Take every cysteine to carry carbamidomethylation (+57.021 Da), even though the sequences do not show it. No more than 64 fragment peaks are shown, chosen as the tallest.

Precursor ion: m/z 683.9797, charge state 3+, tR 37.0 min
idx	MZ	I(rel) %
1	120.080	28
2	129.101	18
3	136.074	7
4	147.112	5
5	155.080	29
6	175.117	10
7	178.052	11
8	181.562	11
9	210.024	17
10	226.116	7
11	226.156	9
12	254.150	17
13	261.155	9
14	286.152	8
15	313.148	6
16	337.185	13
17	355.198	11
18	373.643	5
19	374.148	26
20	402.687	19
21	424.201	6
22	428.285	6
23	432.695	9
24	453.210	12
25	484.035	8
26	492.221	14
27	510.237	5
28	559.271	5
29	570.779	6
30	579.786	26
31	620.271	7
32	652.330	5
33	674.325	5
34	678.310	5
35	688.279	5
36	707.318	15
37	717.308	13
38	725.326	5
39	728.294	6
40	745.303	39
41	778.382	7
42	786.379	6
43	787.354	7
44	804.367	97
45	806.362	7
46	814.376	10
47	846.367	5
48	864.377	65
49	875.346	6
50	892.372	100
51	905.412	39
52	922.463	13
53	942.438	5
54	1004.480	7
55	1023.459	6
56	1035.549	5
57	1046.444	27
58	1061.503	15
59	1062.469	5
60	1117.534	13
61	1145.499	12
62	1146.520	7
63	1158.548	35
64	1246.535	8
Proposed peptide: ERQNCGFPGVTPSQCANK
Conf.: confident, 99%
Competing matches: nothing close
Mods: only the fixed ones
Molecular formula: C83H132N28O29S2
Precursor error: +0.8 ppm
Matched intensity: 72%
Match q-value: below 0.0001
Order not shown by the fragments: E1-R2, Q3-C5, C15-A16
Fragment ions: {"y1": 147.112, "y2": 261.155, "y4": 492.221, "y5": 620.271, "y6": 707.318, "y7": 804.367, "y7++": 402.687, "y8": 905.412, "y8++": 453.210, "y9": 1004.480, "y10": 1061.503, "y11": 1158.548, "y11++": 579.786, "b2": 286.152, "b5": 688.279, "b6": 745.303, "b7": 892.372, "b9": 1046.444, "b10": 1145.499, "y1-H2O": 129.101, "y11-H2O++": 570.779, "b4-H2O": 510.237, "b7-NH3": 875.346, "a6": 717.308, "a7": 864.377, "precursor-NH3+++": 678.310, "internal-PG": 155.080, "internal-PGV": 254.150, "internal-PSQ": 313.148, "internal-PGVT": 355.198, "immonium F": 120.080}

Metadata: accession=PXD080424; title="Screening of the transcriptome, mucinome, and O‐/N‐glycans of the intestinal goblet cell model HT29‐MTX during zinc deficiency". Sample species: Homo sapiens. The sample was digested using trypsin. Fragmentation by HCD; spectra measured on Orbitrap Eclipse.